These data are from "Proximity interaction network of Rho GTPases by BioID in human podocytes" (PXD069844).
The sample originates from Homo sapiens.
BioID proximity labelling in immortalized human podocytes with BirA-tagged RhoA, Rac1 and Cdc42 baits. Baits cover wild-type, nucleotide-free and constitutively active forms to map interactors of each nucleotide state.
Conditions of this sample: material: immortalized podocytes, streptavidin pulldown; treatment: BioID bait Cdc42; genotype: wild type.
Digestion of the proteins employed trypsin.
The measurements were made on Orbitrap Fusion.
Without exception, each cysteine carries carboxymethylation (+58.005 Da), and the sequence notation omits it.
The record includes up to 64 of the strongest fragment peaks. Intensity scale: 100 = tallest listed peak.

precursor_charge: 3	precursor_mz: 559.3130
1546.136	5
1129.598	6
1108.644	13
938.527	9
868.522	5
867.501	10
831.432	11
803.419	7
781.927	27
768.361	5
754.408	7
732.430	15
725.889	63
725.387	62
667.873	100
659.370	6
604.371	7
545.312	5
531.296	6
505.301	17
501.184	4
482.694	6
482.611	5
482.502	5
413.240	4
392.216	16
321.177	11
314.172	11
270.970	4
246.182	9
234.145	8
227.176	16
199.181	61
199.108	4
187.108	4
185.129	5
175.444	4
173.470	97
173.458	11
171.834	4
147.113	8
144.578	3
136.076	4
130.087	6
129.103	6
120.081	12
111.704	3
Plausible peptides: no reliable match
Neutral mass: 1674.917 Da